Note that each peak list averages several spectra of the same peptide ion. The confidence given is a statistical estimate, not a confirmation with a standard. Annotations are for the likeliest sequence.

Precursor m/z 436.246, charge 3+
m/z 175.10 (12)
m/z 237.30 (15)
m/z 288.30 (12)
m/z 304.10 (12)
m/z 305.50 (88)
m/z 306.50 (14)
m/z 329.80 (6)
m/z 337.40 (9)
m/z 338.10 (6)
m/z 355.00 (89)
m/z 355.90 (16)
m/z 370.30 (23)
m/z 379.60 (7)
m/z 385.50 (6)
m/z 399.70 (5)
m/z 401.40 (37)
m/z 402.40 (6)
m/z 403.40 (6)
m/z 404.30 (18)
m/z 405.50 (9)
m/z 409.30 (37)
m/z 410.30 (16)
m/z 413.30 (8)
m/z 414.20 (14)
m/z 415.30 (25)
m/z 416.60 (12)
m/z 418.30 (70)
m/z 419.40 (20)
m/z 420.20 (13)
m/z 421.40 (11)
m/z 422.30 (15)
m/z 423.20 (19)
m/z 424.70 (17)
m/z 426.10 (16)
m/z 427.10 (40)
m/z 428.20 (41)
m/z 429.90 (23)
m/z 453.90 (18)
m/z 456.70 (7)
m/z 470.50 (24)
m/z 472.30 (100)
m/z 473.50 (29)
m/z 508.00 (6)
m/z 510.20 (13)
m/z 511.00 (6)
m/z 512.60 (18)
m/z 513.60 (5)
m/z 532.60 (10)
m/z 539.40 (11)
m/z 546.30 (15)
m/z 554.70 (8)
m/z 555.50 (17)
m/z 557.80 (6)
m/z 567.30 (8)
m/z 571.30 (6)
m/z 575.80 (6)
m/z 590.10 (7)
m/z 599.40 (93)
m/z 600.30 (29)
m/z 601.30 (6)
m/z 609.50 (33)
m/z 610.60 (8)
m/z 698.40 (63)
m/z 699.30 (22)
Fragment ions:
175.10: y1
288.30: y2
305.50: y5^2
355.00: y6^2
401.40: y3
402.40: y3+i
409.30: b7-18^2
418.30: b7^2
453.90: b8^2
472.30: y4
532.60: y9^2
599.40: b5
600.30: b5+i
609.50: y5
610.60: y5+i
698.40: b6
699.30: b6+i
Proposed sequence: RSPEEVHALLR
Assignment confidence: 99%
Modifications: none | Formula: C56H95N19O17 | Explained intensity: 53%

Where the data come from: Organism: Rattus norvegicus. Fragmentation | CID. Expect fragment mass errors of up to 0.5 m/z.